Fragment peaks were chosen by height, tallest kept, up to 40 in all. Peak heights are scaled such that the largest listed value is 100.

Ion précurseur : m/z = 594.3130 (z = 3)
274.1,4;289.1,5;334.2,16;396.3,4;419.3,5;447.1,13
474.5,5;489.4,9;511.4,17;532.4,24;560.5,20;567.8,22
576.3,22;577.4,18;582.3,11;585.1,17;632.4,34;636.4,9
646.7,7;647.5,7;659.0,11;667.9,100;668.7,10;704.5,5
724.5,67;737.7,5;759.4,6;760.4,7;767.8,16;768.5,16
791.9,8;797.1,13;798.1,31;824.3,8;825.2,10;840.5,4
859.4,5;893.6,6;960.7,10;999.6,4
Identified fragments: 274.1 = y2, 334.2 = b3, 419.3 = a4, 447.1 = b4 or y7++, 489.4 = y4, 511.4 = y8++, 532.4 = y13+++, 567.8 = y9++, 632.4 = y10++, 636.4 = y5, 647.5 = b6, 659.0 = y11-H2O++, 667.9 = y11++, 724.5 = y12++, 760.4 = b7, 798.1 = y13++, 893.6 = y7, 999.6 = b9-H2O
Candidate: DAFLAELKEQFSQVR
ID confidence: 99%
Other possibilities: none close
Modified residues: none
Molecular formula: C80H125N21O25
Theoretical neutral mass: 1779.9155 Da
Explained intensity: 63%
Cleavages seen: 10 of 14
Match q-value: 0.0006
Organism: Staphylococcus aureus

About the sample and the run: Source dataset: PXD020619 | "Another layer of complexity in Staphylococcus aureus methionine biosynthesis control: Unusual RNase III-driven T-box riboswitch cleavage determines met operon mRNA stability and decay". Taxon: Staphylococcus aureus subsp. aureus str. Newman. Enzyme: trypsin. The fragment scans are low resolution (about ±0.5 m/z).